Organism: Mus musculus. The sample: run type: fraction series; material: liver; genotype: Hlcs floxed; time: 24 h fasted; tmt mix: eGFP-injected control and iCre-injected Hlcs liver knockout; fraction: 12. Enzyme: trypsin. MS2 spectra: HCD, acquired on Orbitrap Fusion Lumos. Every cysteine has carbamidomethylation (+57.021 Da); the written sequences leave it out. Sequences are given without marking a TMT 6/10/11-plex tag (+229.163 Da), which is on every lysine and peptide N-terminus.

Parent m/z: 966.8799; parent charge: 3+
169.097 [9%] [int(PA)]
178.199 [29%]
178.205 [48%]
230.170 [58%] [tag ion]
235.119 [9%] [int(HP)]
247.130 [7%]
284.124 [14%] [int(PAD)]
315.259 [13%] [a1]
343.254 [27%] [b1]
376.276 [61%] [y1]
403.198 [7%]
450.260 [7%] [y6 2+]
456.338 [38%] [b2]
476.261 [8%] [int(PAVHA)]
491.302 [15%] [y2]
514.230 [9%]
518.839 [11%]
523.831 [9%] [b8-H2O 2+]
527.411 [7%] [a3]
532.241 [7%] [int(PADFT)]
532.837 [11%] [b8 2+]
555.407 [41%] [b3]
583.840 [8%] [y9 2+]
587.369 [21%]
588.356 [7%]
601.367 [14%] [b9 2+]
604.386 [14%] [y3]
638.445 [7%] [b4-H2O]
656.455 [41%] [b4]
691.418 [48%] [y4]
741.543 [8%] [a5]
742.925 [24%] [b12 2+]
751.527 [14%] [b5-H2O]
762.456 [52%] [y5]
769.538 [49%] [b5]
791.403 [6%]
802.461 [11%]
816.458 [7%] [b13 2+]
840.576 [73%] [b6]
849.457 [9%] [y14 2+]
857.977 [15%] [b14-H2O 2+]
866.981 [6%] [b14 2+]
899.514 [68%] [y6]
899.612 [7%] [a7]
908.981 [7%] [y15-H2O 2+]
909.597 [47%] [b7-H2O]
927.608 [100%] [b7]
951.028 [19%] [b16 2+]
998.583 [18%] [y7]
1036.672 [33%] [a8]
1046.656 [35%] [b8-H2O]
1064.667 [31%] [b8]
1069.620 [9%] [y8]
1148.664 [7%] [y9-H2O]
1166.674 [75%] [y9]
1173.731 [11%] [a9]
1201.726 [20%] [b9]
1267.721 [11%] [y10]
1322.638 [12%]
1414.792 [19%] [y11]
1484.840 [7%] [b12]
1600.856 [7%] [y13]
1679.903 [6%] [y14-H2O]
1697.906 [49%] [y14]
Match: LLVTLASHHPADFTPAVHASLDK - 0.99
Elemental formula: C127[13C]8H214N32[15N]2O36
Monoisotopic mass: 2897.6169 Da
Mass error: +0.3 ppm
Share of listed intensity explained: 89%
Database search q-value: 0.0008
Observed mass: 2897.618 Da
Specificity: one end was not made by the enzyme
Order not shown by the fragments: A11-D12